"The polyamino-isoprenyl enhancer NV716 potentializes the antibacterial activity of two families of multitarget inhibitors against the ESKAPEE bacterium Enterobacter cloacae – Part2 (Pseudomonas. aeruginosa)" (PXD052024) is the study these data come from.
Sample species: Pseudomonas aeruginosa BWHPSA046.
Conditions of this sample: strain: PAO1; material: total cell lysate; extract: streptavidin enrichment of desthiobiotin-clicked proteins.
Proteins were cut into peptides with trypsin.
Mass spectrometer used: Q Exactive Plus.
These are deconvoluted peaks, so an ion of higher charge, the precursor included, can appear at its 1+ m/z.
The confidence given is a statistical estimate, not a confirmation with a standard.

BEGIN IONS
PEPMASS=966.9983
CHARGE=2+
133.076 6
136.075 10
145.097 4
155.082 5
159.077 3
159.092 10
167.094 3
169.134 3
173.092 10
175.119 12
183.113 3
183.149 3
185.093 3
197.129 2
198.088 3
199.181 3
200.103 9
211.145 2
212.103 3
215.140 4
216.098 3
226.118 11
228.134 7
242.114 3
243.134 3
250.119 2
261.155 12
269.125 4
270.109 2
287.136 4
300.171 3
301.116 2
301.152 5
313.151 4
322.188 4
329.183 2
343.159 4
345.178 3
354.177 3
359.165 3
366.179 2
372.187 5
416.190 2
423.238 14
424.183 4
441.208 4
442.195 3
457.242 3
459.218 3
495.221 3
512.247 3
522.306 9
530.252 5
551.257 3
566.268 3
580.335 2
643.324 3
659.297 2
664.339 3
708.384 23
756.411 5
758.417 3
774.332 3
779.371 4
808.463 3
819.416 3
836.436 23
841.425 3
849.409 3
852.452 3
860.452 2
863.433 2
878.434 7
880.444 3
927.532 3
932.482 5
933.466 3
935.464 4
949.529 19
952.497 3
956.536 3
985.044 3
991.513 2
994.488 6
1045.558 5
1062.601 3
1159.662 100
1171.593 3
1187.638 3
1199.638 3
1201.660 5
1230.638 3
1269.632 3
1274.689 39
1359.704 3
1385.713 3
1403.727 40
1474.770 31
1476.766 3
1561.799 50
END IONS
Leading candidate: ATAQSAEDPILQWVTFR
Estimated probability: 99%
Runners-up: -
Calculated monoisotopic mass: 1931.9741 Da; Mass error: +4.1 ppm; Matched intensity: 69%; Cleavages seen: 14 of 16; Order not fixed by the main ion series: A1-T2, A3-Q4
Fragment assignments:
145.097: a2
155.082: b2-H2O
159.077: internal SA
159.092: Imm-W
173.092: b2
175.119: y1
183.149: internal PI-CO
198.088: internal QS-H2O
200.103: internal AQ
211.145: internal PI
216.098: internal QS
226.118: b3-H2O
269.125: internal AQS-H2O
287.136: internal AQS
301.152: internal TAQ
322.188: y2
354.177: b4-H2O
372.187: b4
423.238: y3
441.208: b5-H2O
442.195: b5-NH3
459.218: b5
512.247: b6-H2O
522.306: y4
530.252: b6
580.335: y9 2+
659.297: b7
708.384: y5
774.332: b8
819.416: y6-NH3
836.436: y6
949.529: y7
1062.601: y8
1159.662: y9
1274.689: y10
1385.713: y11-H2O
1403.727: y11
1474.770: y12
1561.799: y13